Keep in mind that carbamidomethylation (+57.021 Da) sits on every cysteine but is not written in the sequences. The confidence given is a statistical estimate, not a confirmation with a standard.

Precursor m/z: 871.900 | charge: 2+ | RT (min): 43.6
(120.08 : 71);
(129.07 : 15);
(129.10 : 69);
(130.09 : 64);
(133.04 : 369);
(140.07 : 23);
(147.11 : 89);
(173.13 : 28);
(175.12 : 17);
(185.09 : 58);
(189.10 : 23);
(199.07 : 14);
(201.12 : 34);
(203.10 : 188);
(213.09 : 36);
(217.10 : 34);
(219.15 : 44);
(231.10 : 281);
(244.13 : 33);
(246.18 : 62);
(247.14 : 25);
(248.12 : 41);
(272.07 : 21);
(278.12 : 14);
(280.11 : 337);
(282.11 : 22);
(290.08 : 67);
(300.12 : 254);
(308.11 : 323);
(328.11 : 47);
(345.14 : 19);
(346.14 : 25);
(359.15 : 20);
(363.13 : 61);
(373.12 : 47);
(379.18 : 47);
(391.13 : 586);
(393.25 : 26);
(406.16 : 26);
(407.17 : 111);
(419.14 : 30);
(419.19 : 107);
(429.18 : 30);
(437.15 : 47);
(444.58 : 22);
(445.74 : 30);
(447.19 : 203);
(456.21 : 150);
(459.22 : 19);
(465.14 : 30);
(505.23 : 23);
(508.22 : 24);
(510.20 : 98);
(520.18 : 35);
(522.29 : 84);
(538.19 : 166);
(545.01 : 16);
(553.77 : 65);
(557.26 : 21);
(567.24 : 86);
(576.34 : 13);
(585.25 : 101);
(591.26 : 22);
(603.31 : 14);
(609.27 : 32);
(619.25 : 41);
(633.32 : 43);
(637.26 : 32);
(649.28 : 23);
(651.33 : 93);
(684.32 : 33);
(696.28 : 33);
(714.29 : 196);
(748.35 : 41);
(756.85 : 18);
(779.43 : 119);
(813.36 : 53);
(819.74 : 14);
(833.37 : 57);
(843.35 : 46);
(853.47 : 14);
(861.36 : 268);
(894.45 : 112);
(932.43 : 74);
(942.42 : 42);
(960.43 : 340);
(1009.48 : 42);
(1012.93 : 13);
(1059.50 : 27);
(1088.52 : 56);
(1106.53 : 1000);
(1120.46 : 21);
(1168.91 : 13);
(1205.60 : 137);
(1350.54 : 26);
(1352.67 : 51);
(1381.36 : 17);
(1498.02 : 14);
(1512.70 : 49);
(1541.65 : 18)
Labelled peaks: {"y1 +K": 147.11, "y2 +V": 246.18, "y3 +F": 393.25, "y4 +E": 522.29, "y5 +E": 651.33, "y6 +K": 779.43, "y7 +D": 894.45, "y8 +D": 1009.48, "y9 +P": 1106.53, "y9++": 553.77, "y10 +V": 1205.60, "y10++": 603.31, "y11 +F": 1352.67, "y12 +C": 1512.70, "y12++": 756.85, "b2 +TE": 231.10, "b3 +C": 391.13, "b4 +F": 538.19, "b5 +V": 637.26, "b11": 1350.54, "y1-H2O": 129.10, "y1-NH3": 130.09, "y5-H2O": 633.32, "y9-H2O": 1088.52, "y12-NH3++": 748.35, "b2-H2O": 213.09, "b3-H2O": 373.12, "b4-H2O": 520.18, "b5-H2O": 619.25, "a2": 203.10, "a3": 363.13, "a4": 510.20, "a5": 609.27, "internal FV-CO": 219.15, "internal DK": 244.13, "internal FV": 247.14, "internal EC-H2O": 272.07, "internal CF-CO": 280.11, "internal EC": 290.08, "internal CF": 308.11, "internal PDD": 328.11, "internal DDK": 359.15, "internal EEF": 406.16, "internal CFV": 407.17, "internal ECF-H2O": 419.14, "internal ECF": 437.15, "internal PDDK": 456.21, "internal FVPD": 459.22, "internal EEFV": 505.23, "internal PDDKE": 585.25, "internal PDDKEE": 714.29, "immonium F": 120.08, "immonium C(cam)": 133.04}
Assignment: TECFVPDDKEEFVK (0.99)
Mods: only the fixed ones
Intensity explained: 71%
Cleavages seen: 12 of 13
Stretches of unproven order: T1-E2

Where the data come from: Organism(s): Homo sapiens. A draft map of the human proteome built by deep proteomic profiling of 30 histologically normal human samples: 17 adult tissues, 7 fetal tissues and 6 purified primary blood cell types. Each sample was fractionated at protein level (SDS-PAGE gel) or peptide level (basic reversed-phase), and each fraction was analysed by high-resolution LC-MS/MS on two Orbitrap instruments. Recorded for this sample: clinical group: histologically normal; time: adult; material: heart; extract: basic reversed-phase peptide fractionation; method: basic reversed-phase fractionation, LTQ Orbitrap Elite; fraction: 07. Protease used: trypsin. MS/MS fragmentation: HCD.